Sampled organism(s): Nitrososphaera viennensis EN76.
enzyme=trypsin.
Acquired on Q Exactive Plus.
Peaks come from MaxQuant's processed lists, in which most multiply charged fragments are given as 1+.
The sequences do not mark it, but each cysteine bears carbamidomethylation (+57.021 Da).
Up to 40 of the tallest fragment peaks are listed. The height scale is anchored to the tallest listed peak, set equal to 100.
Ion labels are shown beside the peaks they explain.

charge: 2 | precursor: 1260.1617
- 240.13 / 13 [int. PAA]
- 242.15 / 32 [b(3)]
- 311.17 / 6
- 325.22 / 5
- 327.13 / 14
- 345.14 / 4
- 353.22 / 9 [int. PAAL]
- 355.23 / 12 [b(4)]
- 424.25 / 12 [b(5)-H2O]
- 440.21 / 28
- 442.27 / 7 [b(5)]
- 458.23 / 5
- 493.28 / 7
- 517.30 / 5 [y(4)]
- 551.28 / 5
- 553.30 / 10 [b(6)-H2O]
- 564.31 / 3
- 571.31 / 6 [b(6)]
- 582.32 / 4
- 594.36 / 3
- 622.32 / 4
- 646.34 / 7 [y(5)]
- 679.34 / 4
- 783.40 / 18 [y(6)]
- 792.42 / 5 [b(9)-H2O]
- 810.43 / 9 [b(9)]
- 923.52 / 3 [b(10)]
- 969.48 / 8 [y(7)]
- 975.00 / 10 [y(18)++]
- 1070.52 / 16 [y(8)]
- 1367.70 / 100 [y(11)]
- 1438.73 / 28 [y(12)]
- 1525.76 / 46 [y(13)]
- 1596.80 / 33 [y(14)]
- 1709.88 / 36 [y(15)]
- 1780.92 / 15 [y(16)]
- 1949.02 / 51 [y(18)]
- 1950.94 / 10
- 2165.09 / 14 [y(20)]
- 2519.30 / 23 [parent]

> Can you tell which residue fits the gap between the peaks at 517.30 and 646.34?
Measured gap 129.04 versus residue mass 129.04: a match to glutamate (E).

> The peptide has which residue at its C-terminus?
Lysine [K].

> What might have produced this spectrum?
GAILSEPAALASAPSITWHELQEK (secure)

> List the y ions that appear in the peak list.
y4, y5, y6, y7, y8, y11, y12, y13, y14, y15, y16, y18 and y20.

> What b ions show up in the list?
b3, b4, b5, b6, b9 and b10.

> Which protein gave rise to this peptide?
Uncharacterized protein (NVIE_012360, A0A060HFU1), residues 154 to 177.